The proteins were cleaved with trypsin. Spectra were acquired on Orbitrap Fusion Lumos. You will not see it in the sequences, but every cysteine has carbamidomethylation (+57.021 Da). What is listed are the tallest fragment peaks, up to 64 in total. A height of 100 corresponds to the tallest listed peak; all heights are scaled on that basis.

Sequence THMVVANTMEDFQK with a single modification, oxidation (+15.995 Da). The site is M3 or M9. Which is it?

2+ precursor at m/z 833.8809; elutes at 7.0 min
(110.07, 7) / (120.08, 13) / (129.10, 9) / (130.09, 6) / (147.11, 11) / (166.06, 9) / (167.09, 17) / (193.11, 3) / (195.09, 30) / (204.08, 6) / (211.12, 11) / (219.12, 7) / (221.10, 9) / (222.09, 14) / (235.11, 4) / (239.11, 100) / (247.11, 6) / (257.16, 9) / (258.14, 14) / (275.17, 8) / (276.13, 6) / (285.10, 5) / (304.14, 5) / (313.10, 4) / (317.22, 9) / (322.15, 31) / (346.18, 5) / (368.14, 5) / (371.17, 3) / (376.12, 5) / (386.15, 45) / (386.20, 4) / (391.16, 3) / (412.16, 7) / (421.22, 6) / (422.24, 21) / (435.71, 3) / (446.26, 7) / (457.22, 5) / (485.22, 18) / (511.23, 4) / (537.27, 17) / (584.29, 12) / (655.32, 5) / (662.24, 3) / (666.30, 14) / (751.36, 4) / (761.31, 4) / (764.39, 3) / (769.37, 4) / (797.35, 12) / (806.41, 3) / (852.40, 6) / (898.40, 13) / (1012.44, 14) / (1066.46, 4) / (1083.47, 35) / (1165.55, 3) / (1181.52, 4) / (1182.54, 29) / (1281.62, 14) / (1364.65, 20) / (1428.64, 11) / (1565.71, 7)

The site of modification is M3; the peptide is THM(+15.99)VVANTMEDFQK. Ion evidence (b3 at 386.15, y9 at 1083.47 and y10 at 1182.54) fits M3, not M9.

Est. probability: 99%
Ions assigned: y1 147.11, y2 275.17, y3 422.24, y4 537.27, y5 666.30, y6 797.35, y7 898.40, y8 1012.44, y9 1083.47, y10 1182.54, y11 1281.62, y12 1428.64, y13 1565.71, b2 239.11, b3 386.15, b4 485.22, b5 584.29, b6 655.32, b7 769.37, b8++ 435.71, y1-H2O 129.10, y1-NH3 130.09, y2-H2O 257.16, y2-NH3 258.14, y9-NH3 1066.46, y12-CH4SO 1364.65, b2-H2O 221.10, b3-CH4SO 322.15, b3-H2O 368.14, b4-CH4SO 421.22, b7-H2O 751.36, b8-CH4SO 806.41, b8-H2O 852.40, b11-CH4SO 1181.52, a2 211.12, a4 457.22, int M(+15.99)V-CO 219.12, int M(+15.99)V 247.11, int FQ 276.13, int HM(+15.99) 285.10, int M(+15.99)VV 346.18, int MED 376.12, int VANT 386.20, int DFQ 391.16, imm H 110.07, imm F 120.08